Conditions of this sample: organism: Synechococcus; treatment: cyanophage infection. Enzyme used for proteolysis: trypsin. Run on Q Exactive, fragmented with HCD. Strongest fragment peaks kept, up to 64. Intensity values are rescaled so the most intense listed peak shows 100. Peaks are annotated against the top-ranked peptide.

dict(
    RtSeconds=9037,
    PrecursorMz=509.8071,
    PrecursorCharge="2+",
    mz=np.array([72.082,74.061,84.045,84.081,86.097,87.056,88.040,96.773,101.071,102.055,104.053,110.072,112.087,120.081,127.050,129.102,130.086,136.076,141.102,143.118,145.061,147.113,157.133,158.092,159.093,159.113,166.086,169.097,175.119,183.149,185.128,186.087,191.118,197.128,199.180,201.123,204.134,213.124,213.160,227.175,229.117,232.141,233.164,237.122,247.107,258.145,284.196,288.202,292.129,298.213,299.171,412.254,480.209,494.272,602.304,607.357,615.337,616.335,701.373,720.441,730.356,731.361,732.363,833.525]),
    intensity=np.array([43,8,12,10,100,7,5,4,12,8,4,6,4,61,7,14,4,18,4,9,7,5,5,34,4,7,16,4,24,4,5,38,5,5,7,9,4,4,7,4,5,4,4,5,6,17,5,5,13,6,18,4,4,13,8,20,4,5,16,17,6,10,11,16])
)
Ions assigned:
* 86.10 = immonium L/I
* 72.08 = immonium V
* 186.09 = b2
* 158.09 = a2
* 175.12 = y1
* 607.36 = y5
* 136.08 = immonium Y
* 299.17 = b3
* 720.44 = y6
* 833.53 = y7
* 494.27 = y4
* 87.06 = a1
* 199.18 = internal-LL-CO
* 298.21 = internal-ALL
* 157.13 = internal-AL-CO
* 185.13 = internal-AL
* 112.09 = immonium R-NH3
* 227.18 = internal-LL
* 412.25 = b4
* 232.14 = y2
Possible sequences:
* [Carbamidomethyl]-GALLLYVGR (prob. 0.70)